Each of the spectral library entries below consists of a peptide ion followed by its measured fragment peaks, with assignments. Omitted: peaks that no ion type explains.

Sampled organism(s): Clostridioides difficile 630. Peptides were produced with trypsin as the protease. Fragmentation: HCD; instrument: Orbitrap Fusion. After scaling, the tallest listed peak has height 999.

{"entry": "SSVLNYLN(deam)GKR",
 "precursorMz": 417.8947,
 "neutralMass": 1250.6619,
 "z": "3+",
 "mz": [147.076,157.061,159.113,175.072,175.119,180.621,185.165,186.123,187.107,213.159,228.135,250.118,256.128,278.114,303.212,327.203,343.211,360.236,376.207,391.197,458.231,475.262,489.774,588.348,751.412,848.431,865.452,978.541],
 "intensity": [377,51,306,209,348,47,274,42,131,138,333,239,200,112,62,69,82,999,69,100,86,529,55,586,565,190,534,156],
 "annotation": ["a2","b2-18","int SV-28","b2","y1","y3^2+","int VL-28","int GK","int SV","int VL","int LN","int NY-28","b3-18","int NY","y2","int VLN","y3-17","y3","y6^2+","int LNY","y4-17","y4","y8^2+","y5","y6","y7-17","y7","y8"]}
Confidence: high